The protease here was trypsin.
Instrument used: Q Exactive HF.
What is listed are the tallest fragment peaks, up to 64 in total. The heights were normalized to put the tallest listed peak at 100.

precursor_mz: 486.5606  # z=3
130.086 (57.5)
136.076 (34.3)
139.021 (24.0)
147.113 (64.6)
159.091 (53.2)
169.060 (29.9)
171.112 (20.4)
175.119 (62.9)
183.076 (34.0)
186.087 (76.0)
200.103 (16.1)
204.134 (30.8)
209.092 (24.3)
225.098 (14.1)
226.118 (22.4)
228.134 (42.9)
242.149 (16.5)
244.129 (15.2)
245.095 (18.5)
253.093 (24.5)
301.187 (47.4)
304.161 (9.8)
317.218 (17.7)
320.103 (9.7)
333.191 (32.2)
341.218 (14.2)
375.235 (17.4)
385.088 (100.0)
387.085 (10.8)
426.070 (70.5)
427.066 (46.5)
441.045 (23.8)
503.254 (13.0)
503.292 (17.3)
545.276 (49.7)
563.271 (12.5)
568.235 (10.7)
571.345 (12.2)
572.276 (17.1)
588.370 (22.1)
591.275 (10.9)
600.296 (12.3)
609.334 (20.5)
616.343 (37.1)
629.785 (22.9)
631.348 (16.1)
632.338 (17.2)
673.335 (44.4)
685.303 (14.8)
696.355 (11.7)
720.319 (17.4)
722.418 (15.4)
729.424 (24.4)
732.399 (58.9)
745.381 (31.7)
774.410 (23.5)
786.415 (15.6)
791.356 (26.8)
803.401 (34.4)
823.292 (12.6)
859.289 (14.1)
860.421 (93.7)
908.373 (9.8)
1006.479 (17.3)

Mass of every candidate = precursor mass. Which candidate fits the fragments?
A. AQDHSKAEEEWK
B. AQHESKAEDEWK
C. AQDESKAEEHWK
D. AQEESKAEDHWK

A, which is AQDHSKAEEEWK. How many b and y ions match? 9 for A, 4 for B, 5 for C and 4 for D.

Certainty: 99%
Ion assignments: 147.113 y1, 130.086 y1-NH3, 159.091 Imm-W, 183.076 b2-NH3, 333.191 y2, 791.356 y6, 629.785 y10++, 720.319 y5, 1006.479 y8, 572.276 y9++, 200.103 b2, 685.303 y11-NH3++, 563.271 y9-H2O++, 591.275 y4
Probable second peptide in the scan: GQIGAPM(ox)PGK, charge 2, m/z 486.25; its peaks: 186.087 b2, 204.134 y2, 301.187 y3, 545.276 y5, 673.335 y7, 786.415 y8